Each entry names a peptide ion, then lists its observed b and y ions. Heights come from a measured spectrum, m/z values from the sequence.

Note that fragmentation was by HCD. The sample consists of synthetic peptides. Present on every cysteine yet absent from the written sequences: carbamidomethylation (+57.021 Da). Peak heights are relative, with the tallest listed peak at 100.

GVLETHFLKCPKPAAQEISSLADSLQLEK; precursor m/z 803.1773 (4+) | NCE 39
(147.113, 45.5) y1
(157.097, 46.3) b2
(270.181, 38.1) b3
(276.155, 33.4) y2
(389.239, 71.4) y3
(399.224, 11.2) b4
(500.271, 61.7) b5
(513.293, 3.7) b9²⁺
(517.298, 47.1) y4
(593.308, 20.5) b10²⁺
(593.319, 20.5) b16³⁺
(630.382, 22.1) y5
(636.333, 5.7) b17³⁺
(637.330, 35.4) b6
(641.834, 4.1) b11²⁺
(705.882, 9.1) b12²⁺
(717.414, 44.6) y6
(754.408, 3.7) b13²⁺
(784.399, 60.5) b7
(789.927, 5.3) b14²⁺
(825.445, 22.5) b15²⁺
(832.441, 63.7) y7
(889.475, 31.7) b16²⁺
(897.483, 46.3) b8
(903.478, 100.0) y8
(953.996, 57.7) b17²⁺
(1016.562, 17.2) y9
(1025.578, 8.5) b9
(1103.594, 16.9) y10
(1185.609, 10.3) b10
(1190.626, 25.4) y11

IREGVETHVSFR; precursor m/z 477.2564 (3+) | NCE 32
(175.119, 12.8) y1
(228.632, 0.6) b4²⁺
(254.648, 0.4) y4²⁺
(270.192, 2.8) b2
(278.166, 0.6) b5²⁺
(322.187, 4.3) y2
(323.177, 39.2) y5²⁺
(342.687, 1.2) b6²⁺
(373.701, 21.6) y6²⁺
(393.211, 1.9) b7²⁺
(399.235, 1.3) b3
(409.219, 66.1) y3
(438.222, 1.7) y7²⁺
(456.257, 7.4) b4
(461.741, 23.2) b8²⁺
(487.756, 0.4) y8²⁺
(508.288, 100.0) y4
(511.275, 3.8) b9²⁺
(516.267, 1.6) y9²⁺
(554.791, 2.9) b10²⁺
(555.325, 17.8) b5
(580.788, 2.1) y10²⁺
(628.325, 2.1) b11²⁺
(645.347, 23.7) y5
(658.839, 0.9) y11²⁺
(684.367, 42.9) b6
(746.394, 7.1) y6
(785.415, 36.1) b7
(875.437, 2.2) y7
(922.474, 3.0) b8
(1031.527, 0.4) y9

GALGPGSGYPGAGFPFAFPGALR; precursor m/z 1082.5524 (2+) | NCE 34
(175.119, 10.7) y1
(242.150, 3.2) b3
(299.171, 2.8) b4
(513.314, 28.1) y5
(597.299, 2.9) b8
(660.383, 7.1) y6
(702.875, 7.5) y14²⁺
(731.420, 2.8) y7
(760.362, 3.8) b9
(933.470, 3.0) y19²⁺
(975.541, 34.9) y9
(1122.609, 5.2) y10
(1179.631, 14.7) y11
(1250.668, 5.9) y12
(1307.690, 6.6) y13
(1404.742, 100.0) y14
(1567.806, 5.7) y15
(1624.827, 10.3) y16